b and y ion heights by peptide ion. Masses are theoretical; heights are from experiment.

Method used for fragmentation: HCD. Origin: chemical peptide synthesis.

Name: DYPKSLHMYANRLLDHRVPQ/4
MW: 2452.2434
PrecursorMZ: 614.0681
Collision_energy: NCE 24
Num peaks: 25
147.076 6 y(1)
244.129 4 y(2)
279.098 11 b(2)
318.682 1 y(5) 2+
421.214 15 b(7) 2+
486.734 5 b(8) 2+
492.907 1 b(12) 3+
499.299 1 y(4)
538.284 10 y(13) 3+
568.266 2 b(9) 2+
583.970 3 y(14) 3+
606.638 15 b(15) 3+
624.352 1 y(10) 2+
636.358 14 y(5)
650.676 4 y(16) 3+
659.871 6 y(11) 2+
693.374 7 y(17) 3+
725.725 100 y(18) 3+
737.381 2 b(18) 3+
741.402 16 y(12) 2+
751.385 1 y(6)
806.922 14 y(13) 2+
841.420 3 b(7)
875.452 2 y(14) 2+
975.510 1 y(16) 2+

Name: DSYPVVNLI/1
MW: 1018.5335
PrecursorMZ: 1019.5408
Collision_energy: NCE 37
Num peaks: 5
203.066 20 b(2)
245.186 35 y(2)
366.130 72 b(3)
463.182 100 b(4)
562.251 19 b(5)

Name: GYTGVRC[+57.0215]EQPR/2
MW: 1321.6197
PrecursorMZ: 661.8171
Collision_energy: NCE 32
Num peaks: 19
175.119 24 y(1)
221.092 40 b(2)
272.172 53 y(2)
322.140 20 b(3)
379.161 14 b(4)
400.230 76 y(3)
423.206 3 y(6) 2+
472.740 2 y(7) 2+
478.230 4 b(5)
501.251 14 y(8) 2+
526.235 3 b(9) 2+
529.273 10 y(4)
551.775 17 y(9) 2+
634.331 16 b(6)
689.304 47 y(5)
794.361 3 b(7)
923.404 85 b(8)
1051.463 100 b(9)
1148.515 9 b(10)

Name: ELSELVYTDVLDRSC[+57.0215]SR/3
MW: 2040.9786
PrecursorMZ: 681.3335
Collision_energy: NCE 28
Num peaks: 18
175.119 1 y(1)
243.134 11 b(2)
330.166 11 b(3)
333.161 5 y(5) 2+
447.217 1 y(7) 2+
459.209 4 b(4)
496.751 11 y(8) 2+
509.214 1 y(4)
572.293 2 b(5)
604.788 18 y(10) 2+
665.315 5 y(5)
671.361 1 b(6)
686.320 100 y(11) 2+
735.854 87 y(12) 2+
792.396 45 y(13) 2+
856.917 18 y(14) 2+
900.433 70 y(15) 2+
956.975 1 y(16) 2+